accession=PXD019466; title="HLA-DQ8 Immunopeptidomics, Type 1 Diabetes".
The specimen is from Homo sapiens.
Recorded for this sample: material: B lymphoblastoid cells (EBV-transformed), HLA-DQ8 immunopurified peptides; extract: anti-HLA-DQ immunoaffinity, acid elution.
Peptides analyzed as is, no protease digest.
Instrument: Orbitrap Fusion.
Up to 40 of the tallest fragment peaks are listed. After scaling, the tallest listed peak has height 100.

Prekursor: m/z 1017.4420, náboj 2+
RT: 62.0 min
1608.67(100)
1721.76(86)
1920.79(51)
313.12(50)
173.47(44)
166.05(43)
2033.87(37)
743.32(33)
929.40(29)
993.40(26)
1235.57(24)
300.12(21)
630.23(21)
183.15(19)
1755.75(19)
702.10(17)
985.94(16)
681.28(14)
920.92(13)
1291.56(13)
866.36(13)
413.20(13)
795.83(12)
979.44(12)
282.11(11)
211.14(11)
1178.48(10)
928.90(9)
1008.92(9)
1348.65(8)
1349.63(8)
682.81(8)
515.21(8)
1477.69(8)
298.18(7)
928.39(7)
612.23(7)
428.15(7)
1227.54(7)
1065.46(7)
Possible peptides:
1. LPSDSQDLGQHGLEEDFM(+15.99): 99%
Mods: oxidation on M18
Elemental formula: C85H128N22O34S
Precursor error: +0.5 ppm
Cleavages seen: 13 of 17
Source protein: Serglycin (SRGN, P10124)
Location: 140-157
Species: Homo sapiens
Residues the ladder does not order: S5-D7, G9-Q10, H11-G12
Annotation:
166.05 y1
183.15 a2
211.14 b2
282.11 PSD-H2O internal
298.18 b3
300.12 PSD internal
313.12 y2
413.20 b4
428.15 y3
515.21 PSDSQ internal
630.23 PSDSQD internal
743.32 b7
929.40 y8-CH4SO
993.40 y8
1008.92 parent-NH3++
1178.48 y10
1235.57 b12
1291.56 y11
1348.65 b13
1477.69 b14
1721.76 b16
1920.79 y17
2033.87 parent